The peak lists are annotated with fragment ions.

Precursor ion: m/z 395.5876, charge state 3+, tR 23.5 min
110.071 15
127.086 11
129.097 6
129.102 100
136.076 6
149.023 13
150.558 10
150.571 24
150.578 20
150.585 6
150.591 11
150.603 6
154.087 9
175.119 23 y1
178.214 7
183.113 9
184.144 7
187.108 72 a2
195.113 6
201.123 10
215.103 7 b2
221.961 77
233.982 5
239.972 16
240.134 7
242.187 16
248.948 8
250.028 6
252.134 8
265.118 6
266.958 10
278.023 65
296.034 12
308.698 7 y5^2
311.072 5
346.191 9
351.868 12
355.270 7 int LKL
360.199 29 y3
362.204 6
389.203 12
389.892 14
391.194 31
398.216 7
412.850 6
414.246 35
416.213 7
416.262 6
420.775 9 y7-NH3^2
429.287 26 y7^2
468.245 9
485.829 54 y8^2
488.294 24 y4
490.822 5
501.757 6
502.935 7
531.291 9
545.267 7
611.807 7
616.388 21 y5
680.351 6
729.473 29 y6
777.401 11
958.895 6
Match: DVLKLKKGQR
Match probability: 99%
Modified residues: none
Molecular formula: C52H97N17O14
Calculated monoisotopic mass: 1183.7401 Da
Error: +0.7 ppm
Backbone bonds with an ion: 7 of 9
From protein: UDP-glucose:glycoprotein glucosyltransferase 1 (UGGT1, Q9NYU2)
Location: 882-891
Protein's organism: Homo sapiens
Neutral mass: 1183.741 Da

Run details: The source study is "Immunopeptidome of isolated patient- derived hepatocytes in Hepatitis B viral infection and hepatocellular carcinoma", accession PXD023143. The biological source of the sample is Homo sapiens. Conditions of this sample: extract: HLA-I bound peptides (immunoprecipitation). Peptides analyzed as is, no protease digest. Peptides were fragmented with HCD and the spectra were recorded on Orbitrap Fusion Lumos.